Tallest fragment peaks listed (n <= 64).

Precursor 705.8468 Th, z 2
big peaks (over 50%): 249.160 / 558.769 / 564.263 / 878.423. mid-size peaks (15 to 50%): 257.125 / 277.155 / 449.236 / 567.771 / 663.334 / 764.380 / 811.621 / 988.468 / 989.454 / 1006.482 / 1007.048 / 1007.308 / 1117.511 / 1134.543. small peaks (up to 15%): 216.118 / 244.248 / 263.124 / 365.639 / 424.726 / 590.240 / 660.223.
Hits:
1. YLQQNTVDNSTK 0.99
Formula: C59H95N17O23
Theoretical neutral mass: 1409.6787 Da
Intensity explained: 80%
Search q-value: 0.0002
Source protein: Protein PDC2 (PDC2, P32896)
Residues: 566-577
Protein's organism: Saccharomyces cerevisiae
Peak identities:
mz,ion
249.160,a2
257.125,QQ internal
277.155,b2
449.236,y4
558.769,y10-H2O^2
564.263,y5
567.771,y10^2
663.334,y6
764.380,y7
878.423,y8
988.468,y9-H2O
989.454,y9-NH3
1006.482,y9
1117.511,y10-NH3
1134.543,y10

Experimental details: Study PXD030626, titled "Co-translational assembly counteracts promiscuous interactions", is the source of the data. Species of origin: Saccharomyces cerevisiae. The study asks whether structural motifs in yeast nucleoporins drive co-translational assembly of nuclear pore subcomplexes. Quantitative mass spectrometry of StrepII-tagged Nsp1 pull-downs compared complex composition between Nup57 wild-type and Nup57 mutant strains (alpha-beta domain deletion and CCS1 chimeras with Nup82). Experimental condition: material: affinity pull-down eluate. The proteins had been digested by trypsin. The instrument was Orbitrap Fusion Lumos. The software merged each recognised isotope cluster into one peak at charge 1.